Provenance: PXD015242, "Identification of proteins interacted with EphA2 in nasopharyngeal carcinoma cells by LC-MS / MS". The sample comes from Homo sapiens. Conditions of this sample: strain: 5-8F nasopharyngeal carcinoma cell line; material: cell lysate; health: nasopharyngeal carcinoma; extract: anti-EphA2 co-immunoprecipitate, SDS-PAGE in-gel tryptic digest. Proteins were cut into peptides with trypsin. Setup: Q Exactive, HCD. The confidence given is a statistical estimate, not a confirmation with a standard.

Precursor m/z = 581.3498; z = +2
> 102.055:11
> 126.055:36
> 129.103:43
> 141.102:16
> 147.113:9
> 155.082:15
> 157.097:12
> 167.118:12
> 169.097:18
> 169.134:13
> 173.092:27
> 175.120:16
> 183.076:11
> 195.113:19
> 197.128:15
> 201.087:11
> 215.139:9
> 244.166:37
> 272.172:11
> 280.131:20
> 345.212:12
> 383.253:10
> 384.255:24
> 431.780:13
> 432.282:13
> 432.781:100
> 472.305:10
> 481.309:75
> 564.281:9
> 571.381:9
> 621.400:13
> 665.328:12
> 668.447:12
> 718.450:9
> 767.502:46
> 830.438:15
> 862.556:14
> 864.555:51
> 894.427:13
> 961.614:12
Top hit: EAPPPVLLTPK (firm)
Chemical formula: C55H92N12O15
Mass error: +3.9 ppm
Bond coverage: 7 of 10
Organism: Homo sapiens
Fragment assignments: 147.113 = y1, 244.166 = y2, 345.212 = y3, 571.381 = y5, 767.502 = y7, 384.255 = y7^2, 864.555 = y8, 432.781 = y8^2, 961.614 = y9, 481.309 = y9^2, 201.087 = b2, 129.103 = y1-H2O, 472.305 = y9-H2O^2, 183.076 = b2-H2O, 280.131 = b3-H2O, 102.055 = a1, 173.092 = a2, 141.102 = internal AP-CO, 167.118 = internal PP-CO, 169.097 = internal AP, 169.134 = internal PV-CO, 195.113 = internal PP, 197.128 = internal PV, 215.139 = internal LT, 621.400 = internal PPVLLT